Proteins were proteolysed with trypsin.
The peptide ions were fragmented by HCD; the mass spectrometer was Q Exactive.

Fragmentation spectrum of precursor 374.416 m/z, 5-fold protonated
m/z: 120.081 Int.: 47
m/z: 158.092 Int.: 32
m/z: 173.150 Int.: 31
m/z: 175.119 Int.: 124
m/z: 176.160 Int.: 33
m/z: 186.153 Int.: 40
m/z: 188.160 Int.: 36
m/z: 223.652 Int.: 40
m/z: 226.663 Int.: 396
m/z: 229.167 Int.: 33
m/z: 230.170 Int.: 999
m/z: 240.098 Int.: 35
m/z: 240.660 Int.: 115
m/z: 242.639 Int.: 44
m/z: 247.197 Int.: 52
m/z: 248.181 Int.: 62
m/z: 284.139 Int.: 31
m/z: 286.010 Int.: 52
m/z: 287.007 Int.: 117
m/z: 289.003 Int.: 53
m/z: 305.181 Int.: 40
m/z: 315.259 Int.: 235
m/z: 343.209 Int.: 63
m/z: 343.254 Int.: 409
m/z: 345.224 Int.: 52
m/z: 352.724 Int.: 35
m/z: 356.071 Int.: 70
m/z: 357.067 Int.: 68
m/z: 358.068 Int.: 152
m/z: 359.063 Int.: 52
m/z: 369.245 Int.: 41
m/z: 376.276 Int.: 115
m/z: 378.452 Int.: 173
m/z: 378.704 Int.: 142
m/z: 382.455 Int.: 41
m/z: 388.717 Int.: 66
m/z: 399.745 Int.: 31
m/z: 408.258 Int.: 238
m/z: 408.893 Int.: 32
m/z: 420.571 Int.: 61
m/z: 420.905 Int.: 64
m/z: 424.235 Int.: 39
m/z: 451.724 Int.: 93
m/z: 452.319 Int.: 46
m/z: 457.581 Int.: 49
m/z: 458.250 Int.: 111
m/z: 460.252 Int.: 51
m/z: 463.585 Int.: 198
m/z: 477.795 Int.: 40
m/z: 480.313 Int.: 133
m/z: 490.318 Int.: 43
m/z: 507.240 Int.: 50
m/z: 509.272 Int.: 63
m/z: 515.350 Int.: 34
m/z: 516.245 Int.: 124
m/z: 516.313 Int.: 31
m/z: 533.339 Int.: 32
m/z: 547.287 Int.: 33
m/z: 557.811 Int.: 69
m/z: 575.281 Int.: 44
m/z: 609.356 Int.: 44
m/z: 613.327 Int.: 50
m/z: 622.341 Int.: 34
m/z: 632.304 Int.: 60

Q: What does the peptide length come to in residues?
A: Length: 10 residues.

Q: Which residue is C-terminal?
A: K = lysine.

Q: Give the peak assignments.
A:
- 230.170: intact tag
- 240.660: b2^2+
- 305.181: b3^2+
- 315.259: a1
- 343.254: b1
- 376.276: y1
- 399.745: y4-NH3^2+
- 408.258: y4^2+
- 420.571: y7^3+
- 420.905: y7^3+ isotope
- 452.319: a2
- 463.585: y8^3+
- 477.795: y5-NH3^2+
- 480.313: b2
- 509.272: y9^3+
- 515.350: y2-NH3
- 557.811: y6-NH3^2+
- 609.356: b3

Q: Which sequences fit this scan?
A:
- [TMT6plex]-LHEQC[Carbamidomethyl]RPWRK[TMT6plex] | fairly confident

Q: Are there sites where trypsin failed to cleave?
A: 1 missed, following R9.